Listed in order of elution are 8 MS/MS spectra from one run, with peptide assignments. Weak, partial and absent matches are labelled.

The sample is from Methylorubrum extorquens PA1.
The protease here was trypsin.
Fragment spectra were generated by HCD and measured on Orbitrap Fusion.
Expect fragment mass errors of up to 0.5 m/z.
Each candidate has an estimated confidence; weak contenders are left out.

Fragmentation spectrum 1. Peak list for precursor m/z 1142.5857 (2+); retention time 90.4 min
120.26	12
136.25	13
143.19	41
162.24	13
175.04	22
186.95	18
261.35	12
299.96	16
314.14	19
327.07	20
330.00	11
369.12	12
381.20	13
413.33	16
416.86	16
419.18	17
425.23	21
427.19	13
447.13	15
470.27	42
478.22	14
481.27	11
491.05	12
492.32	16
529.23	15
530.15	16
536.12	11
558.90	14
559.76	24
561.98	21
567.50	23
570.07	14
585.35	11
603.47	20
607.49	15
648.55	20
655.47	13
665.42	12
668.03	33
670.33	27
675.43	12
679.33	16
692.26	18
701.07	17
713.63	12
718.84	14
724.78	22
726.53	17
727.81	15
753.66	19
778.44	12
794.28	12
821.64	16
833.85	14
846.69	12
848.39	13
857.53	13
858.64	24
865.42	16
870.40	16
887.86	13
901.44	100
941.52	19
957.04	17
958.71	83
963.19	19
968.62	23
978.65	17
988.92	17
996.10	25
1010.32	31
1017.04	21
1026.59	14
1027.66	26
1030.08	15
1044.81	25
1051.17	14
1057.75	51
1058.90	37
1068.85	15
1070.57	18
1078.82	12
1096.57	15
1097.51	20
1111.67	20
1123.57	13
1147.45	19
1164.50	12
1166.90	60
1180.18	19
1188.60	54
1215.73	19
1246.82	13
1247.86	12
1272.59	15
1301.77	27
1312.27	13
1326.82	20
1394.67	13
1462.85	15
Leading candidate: (cam)-LPSDPSTDIIMVGPGTGVAPFR
Confidence in the match: 0.40
Labelled peaks: 120.26: F immonium | 143.19: a1 | 175.04: y1 | 419.18: y3 | 470.27: b4 | 567.50: b5 | 870.40: b8 | 901.44: y9 | 941.52: y10-NH3 | 958.71: y10 | 1057.75: y11 | 1058.90: y11 iso1 | 1096.57: b10 | 1188.60: y12 | 1301.77: y13 | 1326.82: b12 | 1462.85: b14-H2O

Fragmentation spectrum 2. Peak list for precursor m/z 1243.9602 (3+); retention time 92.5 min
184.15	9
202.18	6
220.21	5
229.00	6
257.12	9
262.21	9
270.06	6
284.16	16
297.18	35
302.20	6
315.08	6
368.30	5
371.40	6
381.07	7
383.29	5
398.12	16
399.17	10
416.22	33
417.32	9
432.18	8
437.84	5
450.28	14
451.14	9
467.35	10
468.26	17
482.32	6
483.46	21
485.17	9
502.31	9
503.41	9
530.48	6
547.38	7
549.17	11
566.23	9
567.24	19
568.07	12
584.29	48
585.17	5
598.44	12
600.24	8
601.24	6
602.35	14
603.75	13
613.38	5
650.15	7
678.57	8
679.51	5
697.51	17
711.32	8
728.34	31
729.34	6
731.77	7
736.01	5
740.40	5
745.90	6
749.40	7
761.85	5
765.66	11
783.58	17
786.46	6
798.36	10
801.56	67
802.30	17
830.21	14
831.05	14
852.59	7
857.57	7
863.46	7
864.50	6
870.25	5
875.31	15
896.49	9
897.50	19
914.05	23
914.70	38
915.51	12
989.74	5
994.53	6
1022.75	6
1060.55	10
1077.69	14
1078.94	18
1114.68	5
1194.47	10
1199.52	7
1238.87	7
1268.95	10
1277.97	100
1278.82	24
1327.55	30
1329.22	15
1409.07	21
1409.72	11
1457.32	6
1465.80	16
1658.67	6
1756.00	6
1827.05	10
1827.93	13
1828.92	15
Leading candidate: (cam)-GSITSVQAIYVPADDLTDPAPAASFAHLDATTTLSR
Confidence in the match: 0.70
Labelled peaks: 184.15: b2-H2O | 202.18: b2 | 262.21: y2 | 297.18: b3-H2O | 315.08: b3 | 398.12: b4-H2O | 416.22: b4 | 417.32: b4 iso1 | 485.17: b5-H2O | 503.41: b5 | 584.29: b6-H2O | 585.17: b6-H2O iso1 | 602.35: b6 | 678.57: y6 | 745.90: y14++ | 749.40: y7 | 783.58: b8-H2O | 801.56: b8 | 830.21: y16++ | 896.49: b9-H2O | 897.50: b9-NH3 | 914.05: y18++ | 1060.55: b10-NH3 | 1077.69: b10 | 1078.94: y21++ | 1114.68: y10 | 1277.97: y25++ | 1327.55: y26++ | 1409.07: y27++ | 1756.00: y34-H2O++ | 1827.05: y18 | 1827.93: y18 iso1

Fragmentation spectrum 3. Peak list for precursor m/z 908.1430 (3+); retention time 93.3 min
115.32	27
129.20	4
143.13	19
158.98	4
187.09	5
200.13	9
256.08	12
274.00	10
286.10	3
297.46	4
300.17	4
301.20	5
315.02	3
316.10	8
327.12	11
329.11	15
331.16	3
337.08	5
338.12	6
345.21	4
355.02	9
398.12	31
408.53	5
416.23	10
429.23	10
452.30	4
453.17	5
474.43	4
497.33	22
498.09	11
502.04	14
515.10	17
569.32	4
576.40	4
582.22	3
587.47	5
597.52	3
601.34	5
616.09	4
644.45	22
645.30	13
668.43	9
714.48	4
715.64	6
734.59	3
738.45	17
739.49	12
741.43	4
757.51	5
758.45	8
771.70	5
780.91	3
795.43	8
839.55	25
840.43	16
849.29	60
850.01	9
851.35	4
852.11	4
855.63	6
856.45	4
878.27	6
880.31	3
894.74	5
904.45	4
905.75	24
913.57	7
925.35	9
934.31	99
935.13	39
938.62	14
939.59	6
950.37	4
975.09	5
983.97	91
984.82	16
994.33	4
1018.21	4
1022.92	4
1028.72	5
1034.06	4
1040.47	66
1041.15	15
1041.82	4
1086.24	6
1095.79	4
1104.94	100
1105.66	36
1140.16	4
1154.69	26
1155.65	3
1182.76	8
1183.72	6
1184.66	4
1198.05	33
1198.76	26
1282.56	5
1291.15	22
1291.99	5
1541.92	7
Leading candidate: (carb)-VGESVEIVGIRPTTTTTVTGVEMFR
Confidence in the match: 0.90
Labelled peaks: 115.32: a1 | 143.13: b1 | 200.13: b2 | 301.20: a3 | 329.11: b3 | 398.12: b4-H2O | 416.23: b4 | 453.17: y3 | 497.33: b5-H2O | 515.10: b5 | 582.22: y4 | 644.45: b6 | 738.45: y6 | 741.43: b14++ | 757.51: b7 | 839.55: y7 | 840.43: y7 iso1 | 849.29: y15++ | 905.75: y16++ | 913.57: b9 | 934.31: y17++ | 938.62: y8 | 939.59: y8 iso1 | 983.97: y18++ | 1040.47: y19++ | 1104.94: y20++ | 1182.76: b11 | 1183.72: b11 iso1 | 1198.05: y22++ | 1291.15: y24++

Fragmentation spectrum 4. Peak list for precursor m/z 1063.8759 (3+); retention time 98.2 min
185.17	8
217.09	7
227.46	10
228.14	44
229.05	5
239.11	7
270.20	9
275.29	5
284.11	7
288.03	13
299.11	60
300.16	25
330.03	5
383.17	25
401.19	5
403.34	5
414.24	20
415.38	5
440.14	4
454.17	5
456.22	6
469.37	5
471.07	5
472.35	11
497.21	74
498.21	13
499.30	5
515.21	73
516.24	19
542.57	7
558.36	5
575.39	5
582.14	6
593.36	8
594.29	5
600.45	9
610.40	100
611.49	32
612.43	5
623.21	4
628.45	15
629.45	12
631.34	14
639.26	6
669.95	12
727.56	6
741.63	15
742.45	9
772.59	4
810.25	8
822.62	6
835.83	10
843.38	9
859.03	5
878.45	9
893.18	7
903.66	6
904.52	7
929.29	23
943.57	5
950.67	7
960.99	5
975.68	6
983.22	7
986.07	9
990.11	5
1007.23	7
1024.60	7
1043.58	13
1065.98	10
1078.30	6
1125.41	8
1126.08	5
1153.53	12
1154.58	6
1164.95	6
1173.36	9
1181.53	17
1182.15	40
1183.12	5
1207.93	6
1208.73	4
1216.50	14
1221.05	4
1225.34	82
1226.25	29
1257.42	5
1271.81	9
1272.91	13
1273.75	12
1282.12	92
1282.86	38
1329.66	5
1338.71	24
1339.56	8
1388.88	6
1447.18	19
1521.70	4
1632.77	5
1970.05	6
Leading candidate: (carb)-ALADTIISGGYDITSGGTDNHLMLVDLQKK
Confidence in the match: 0.90
Protein: Serine hydroxymethyltransferase (glyA, A9VYW6)
Protein positions: 308-337
Labelled peaks: 228.14: b2 | 275.29: y2 | 299.11: b3 | 403.34: y3 | 414.24: b4 | 415.38: b4 iso1 | 497.21: b5-H2O | 498.21: b5-H2O iso1 | 515.21: b5 | 631.34: y5 | 669.95: y11++ | 727.56: y12++ | 843.38: y7 | 878.45: y16++ | 929.29: y17++ | 1153.53: y21++ | 1181.53: y22++ | 1225.34: y23++ | 1282.12: y24++ | 1338.71: y11 | 1339.56: y11 iso1 | 1388.88: y26++ | 1521.70: b15 | 1970.05: y18

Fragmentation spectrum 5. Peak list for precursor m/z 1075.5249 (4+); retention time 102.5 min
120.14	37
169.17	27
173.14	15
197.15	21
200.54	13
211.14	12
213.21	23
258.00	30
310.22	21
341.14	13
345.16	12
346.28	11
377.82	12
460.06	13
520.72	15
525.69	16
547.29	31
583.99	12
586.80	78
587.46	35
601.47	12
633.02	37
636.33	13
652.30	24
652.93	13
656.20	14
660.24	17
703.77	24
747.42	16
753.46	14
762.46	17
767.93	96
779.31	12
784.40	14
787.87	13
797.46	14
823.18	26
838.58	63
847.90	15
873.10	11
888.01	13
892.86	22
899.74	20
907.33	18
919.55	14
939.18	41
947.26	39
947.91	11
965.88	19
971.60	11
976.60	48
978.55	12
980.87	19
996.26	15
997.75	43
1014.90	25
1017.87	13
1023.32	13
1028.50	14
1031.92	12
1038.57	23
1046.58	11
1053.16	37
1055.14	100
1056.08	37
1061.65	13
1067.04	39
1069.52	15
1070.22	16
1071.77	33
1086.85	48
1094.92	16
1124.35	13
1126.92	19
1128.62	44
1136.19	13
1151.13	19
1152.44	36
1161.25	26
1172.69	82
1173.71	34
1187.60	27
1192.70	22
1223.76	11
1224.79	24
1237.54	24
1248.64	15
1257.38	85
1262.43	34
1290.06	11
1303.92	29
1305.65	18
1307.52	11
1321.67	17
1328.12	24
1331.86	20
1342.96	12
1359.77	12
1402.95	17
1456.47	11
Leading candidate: unidentified

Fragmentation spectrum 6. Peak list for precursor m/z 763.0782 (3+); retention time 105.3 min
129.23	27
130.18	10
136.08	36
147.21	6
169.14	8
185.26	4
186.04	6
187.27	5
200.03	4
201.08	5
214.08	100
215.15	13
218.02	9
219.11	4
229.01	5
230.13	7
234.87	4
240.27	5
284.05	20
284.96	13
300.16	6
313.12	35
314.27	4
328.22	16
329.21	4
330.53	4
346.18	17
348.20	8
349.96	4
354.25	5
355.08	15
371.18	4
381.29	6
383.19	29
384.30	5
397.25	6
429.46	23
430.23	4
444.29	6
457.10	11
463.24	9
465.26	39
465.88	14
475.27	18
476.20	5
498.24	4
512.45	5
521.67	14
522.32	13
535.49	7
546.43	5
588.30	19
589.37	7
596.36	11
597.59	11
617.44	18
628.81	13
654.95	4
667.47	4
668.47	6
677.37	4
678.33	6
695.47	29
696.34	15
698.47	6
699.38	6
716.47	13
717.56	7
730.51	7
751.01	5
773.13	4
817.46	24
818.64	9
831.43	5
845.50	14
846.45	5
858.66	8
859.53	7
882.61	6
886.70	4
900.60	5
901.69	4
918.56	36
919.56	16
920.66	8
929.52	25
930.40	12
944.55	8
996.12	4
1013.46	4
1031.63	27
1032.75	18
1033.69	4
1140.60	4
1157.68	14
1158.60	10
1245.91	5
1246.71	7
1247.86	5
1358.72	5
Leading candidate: (cam)-VGVPADVYAIDVLTTQIEQAK
Confidence in the match: 0.55
Labelled peaks: 129.23: a1 or y1-H2O | 136.08: Y immonium | 147.21: y1 | 214.08: b2 | 218.02: y2 | 313.12: b3 | 328.22: y3-H2O | 346.18: y3 | 463.24: b5-H2O | 465.26: b9++ | 475.27: y4 | 476.20: y4 iso1 | 521.67: b10++ | 588.30: y5 | 589.37: y5 iso1 | 596.36: b6 | 628.81: b12++ | 677.37: b7-H2O | 695.47: b7 | 696.34: b7 iso1 | 698.47: y6-H2O | 716.47: y6 | 717.56: y6 iso1 | 817.46: y7 | 818.64: y7 iso1 | 858.66: b8 | 900.60: y8-H2O | 918.56: y8 | 919.56: y8 iso1 | 929.52: b9 | 930.40: b9 iso1 | 1031.63: y9 | 1032.75: y9 iso1 | 1157.68: b11 | 1158.60: b11 iso1 | 1358.72: y12

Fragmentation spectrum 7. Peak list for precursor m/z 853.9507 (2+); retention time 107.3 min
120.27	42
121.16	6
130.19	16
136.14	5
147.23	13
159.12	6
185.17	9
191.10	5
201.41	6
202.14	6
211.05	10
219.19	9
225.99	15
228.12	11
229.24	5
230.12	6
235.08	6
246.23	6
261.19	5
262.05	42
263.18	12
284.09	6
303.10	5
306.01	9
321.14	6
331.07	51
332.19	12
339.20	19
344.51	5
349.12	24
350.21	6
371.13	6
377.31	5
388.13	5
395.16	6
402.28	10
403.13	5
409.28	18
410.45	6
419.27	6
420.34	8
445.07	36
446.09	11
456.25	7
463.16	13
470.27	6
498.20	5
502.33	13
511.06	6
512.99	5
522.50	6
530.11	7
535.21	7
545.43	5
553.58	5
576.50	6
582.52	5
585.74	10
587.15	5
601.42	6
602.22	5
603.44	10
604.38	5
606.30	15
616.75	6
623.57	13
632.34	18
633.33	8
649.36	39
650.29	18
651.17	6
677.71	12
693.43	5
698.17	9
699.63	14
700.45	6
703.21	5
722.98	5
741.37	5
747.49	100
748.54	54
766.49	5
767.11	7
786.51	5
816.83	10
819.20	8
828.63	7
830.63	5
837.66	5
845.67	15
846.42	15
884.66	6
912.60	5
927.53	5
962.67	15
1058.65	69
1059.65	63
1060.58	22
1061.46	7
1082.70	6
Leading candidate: (carb)-AFSNWPTIPQIYVK
Confidence in the match: 0.90
Labelled peaks: 120.27: F immonium | 130.19: y1-NH3 | 136.14: Y immonium | 147.23: y1 | 159.12: W immonium | 228.12: y2-H2O | 246.23: y2 | 262.05: b2 | 321.14: a3 | 331.07: b3-H2O | 349.12: b3 | 350.21: b3 iso1 | 409.28: y3 | 410.45: y3 iso1 | 445.07: b4-H2O | 463.16: b4 | 522.50: y4 | 632.34: b5-NH3 or y5-H2O | 649.36: b5 | 747.49: y6 | 748.54: y6 iso1 | 1058.65: y9

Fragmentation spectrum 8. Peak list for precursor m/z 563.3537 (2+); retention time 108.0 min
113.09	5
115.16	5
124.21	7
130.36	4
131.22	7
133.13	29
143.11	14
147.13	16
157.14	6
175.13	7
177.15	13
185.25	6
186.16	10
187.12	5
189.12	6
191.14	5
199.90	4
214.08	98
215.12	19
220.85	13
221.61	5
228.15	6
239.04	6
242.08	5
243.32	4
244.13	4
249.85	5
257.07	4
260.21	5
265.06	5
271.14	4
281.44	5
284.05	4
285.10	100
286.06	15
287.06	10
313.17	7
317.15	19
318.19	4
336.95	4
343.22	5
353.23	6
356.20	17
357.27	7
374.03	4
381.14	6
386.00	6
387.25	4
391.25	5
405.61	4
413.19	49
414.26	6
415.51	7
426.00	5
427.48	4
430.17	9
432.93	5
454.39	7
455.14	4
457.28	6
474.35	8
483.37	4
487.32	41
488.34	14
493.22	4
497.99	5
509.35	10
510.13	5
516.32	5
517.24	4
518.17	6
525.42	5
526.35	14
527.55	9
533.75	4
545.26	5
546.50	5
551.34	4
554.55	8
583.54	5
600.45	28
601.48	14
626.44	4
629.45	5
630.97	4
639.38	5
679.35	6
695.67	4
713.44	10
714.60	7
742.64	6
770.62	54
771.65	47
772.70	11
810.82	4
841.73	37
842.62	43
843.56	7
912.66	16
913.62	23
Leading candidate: (carb)-GIAAGLLGLGLK
Confidence in the match: 0.90
Labelled peaks: 147.13: y1 | 186.16: a2 | 214.08: b2 | 257.07: a3 | 260.21: y2 | 285.10: b3 | 317.15: y3 | 356.20: b4 | 413.19: b5 | 414.26: b5 iso1 | 430.17: y4 | 487.32: y5 | 488.34: y5 iso1 | 526.35: b6 | 554.55: prec-H2O++ | 600.45: y6 | 601.48: y6 iso1 | 639.38: b7 | 713.44: y7 | 770.62: y8 | 841.73: y9 | 912.66: y10